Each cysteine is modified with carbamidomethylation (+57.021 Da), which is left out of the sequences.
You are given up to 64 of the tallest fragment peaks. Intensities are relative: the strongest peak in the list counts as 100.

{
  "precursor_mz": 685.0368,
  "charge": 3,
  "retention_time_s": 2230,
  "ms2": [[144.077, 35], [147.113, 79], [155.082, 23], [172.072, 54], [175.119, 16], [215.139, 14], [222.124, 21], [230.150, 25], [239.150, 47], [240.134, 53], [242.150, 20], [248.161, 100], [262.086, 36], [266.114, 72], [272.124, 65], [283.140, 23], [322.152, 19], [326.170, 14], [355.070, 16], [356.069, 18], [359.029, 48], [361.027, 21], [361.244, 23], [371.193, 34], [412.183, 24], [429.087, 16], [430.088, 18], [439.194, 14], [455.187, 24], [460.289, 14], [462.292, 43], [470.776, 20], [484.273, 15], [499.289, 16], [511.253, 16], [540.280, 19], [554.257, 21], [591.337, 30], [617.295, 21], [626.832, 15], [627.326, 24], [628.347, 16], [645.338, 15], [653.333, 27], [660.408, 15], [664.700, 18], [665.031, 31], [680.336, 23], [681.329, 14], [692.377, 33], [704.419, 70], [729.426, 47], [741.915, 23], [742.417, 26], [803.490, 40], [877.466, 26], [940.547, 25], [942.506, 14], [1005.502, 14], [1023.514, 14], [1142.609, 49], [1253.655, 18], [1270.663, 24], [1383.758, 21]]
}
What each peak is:
147.113  y1
248.161  y2
361.244  y3
462.292  y4
591.337  y5
704.419  y6
803.490  y7
940.547  y8
470.776  y8(2+)
1142.609  y10
1270.663  y11
1383.758  y12
692.377  y12(2+)
741.915  y13(2+)
877.466  y16(2+)
172.072  b1
230.150  y2-H2O
626.832  y11-H2O(2+)
627.326  y11-NH3(2+)
283.140  b2-NH3
455.187  b4-NH3
554.257  b5-NH3
617.295  b11-NH3(2+)
144.077  a1
215.139  int. TL
242.150  int. LQ
272.124  int. GDV
371.193  int. GDVV
439.194  int. SDHV
742.417  y13(2+) M+1
Likeliest peptide: (+43.01)-QKGDVVLQSDHVIETLTK (probable) / QK(+43.01)GDVVLQSDHVIETLTK (outside chance)
Elemental formula: C88H149N25O31
Matched intensity: 56%
Bonds covered: 14 of 17
Species: Homo sapiens

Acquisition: The sample is from Homo sapiens. The sample: material: lung tissue; clinical group: lung squamous cell carcinoma tumor; method: label-free LC-MS/MS, Q Exactive, basic reversed-phase fractionation; fraction: bRPLC fraction 06. Digestion protease: trypsin. Tandem mass spectra were obtained by HCD.